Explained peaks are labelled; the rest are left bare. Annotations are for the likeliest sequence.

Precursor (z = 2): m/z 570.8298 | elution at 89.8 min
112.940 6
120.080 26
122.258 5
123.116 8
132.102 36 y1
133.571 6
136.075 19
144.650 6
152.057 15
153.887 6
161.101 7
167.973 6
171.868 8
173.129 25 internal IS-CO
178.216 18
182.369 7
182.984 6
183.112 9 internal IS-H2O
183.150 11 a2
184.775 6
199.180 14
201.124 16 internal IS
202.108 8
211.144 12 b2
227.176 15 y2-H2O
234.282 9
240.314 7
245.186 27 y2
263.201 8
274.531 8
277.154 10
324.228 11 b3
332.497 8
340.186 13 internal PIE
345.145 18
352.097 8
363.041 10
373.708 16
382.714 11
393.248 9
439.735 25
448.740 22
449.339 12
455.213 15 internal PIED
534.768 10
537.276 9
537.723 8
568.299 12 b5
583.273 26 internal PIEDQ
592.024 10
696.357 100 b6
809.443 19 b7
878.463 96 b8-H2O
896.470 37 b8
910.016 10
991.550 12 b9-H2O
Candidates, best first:
#1 LPIEDQISLL - almost certain
Mods: none
Formula: C52H89N11O17
Error: +1.1 ppm
Explained intensity: 55%
Backbone bonds with an ion: 7 of 9
Observed mass: 1139.645 Da

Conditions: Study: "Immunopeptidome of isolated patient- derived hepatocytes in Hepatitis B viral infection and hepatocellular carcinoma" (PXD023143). The biological material was derived from Homo sapiens. Take into account that no protease digestion was applied to these peptides. Instrument: Orbitrap Fusion Lumos; fragmentation: HCD.